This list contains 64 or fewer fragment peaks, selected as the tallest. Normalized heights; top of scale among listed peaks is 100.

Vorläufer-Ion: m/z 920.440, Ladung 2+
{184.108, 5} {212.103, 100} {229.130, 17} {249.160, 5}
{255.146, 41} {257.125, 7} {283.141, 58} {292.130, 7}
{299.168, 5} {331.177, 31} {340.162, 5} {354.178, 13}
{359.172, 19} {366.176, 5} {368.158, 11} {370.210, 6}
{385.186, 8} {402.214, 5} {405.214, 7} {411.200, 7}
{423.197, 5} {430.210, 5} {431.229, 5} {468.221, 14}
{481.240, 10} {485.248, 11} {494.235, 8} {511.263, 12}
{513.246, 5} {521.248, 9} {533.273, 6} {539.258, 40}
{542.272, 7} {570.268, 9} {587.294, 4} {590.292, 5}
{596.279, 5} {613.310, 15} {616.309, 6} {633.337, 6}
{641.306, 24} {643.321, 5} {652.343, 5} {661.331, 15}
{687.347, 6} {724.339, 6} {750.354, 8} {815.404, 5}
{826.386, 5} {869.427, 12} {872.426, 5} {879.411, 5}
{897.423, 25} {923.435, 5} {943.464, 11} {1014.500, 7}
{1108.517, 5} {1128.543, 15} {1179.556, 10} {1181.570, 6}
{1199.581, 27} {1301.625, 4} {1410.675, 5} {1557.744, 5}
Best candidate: QQQQQQQQQQQQQR 99%
Molecular formula: C71H118N30O28 | Theoretical neutral mass: 1838.8732 Da | Matched intensity: 24% | Protein: SAGA complex/transcription factor TFIID complex subunit TAF12 (TAF12, Q03761) | Location: 264-277 | Protein's organism: Saccharomyces cerevisiae | Cleavage: one end was not made by the enzyme
Ion assignments:
{184.108, 5} [unknown] {212.103, 100} [unknown] {229.130, 17} [a2] {249.160, 5} [unknown]
{255.146, 41} [unknown] {257.125, 7} [b2] {283.141, 58} [unknown] {292.130, 7} [unknown]
{299.168, 5} [unknown] {331.177, 31} [unknown] {340.162, 5} [unknown] {354.178, 13} [unknown]
{359.172, 19} [unknown] {366.176, 5} [unknown] {368.158, 11} [b3-NH3] {370.210, 6} [unknown]
{385.186, 8} [b3] {402.214, 5} [unknown] {405.214, 7} [unknown] {411.200, 7} [unknown]
{423.197, 5} [unknown] {430.210, 5} [unknown] {431.229, 5} [y3] {468.221, 14} [unknown]
{481.240, 10} [unknown] {485.248, 11} [a4] {494.235, 8} [unknown] {511.263, 12} [unknown]
{513.246, 5} [b4] {521.248, 9} [unknown] {533.273, 6} [unknown] {539.258, 40} [unknown]
{542.272, 7} [y4-NH3] {570.268, 9} [unknown] {587.294, 4} [unknown] {590.292, 5} [unknown]
{596.279, 5} [unknown] {613.310, 15} [unknown] {616.309, 6} [unknown] {633.337, 6} [unknown]
{641.306, 24} [b5] {643.321, 5} [unknown] {652.343, 5} [unknown] {661.331, 15} [unknown]
{687.347, 6} [y5] {724.339, 6} [unknown] {750.354, 8} [unknown] {815.404, 5} [y6]
{826.386, 5} [unknown] {869.427, 12} [a7] {872.426, 5} [unknown] {879.411, 5} [b7-H2O]
{897.423, 25} [b7] {923.435, 5} [unknown] {943.464, 11} [y7] {1014.500, 7} [unknown]
{1108.517, 5} [unknown] {1128.543, 15} [unknown] {1179.556, 10} [unknown] {1181.570, 6} [unknown]
{1199.581, 27} [y9] {1301.625, 4} [unknown] {1410.675, 5} [unknown] {1557.744, 5} [unknown]

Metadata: Species sampled: Saccharomyces cerevisiae. Sample details: material: affinity pull-down eluate. Proteins were subjected to digestion with trypsin. Source instrument: Orbitrap Fusion Lumos. Where isotope peaks gave a fragment's charge, it was converted to its singly charged m/z.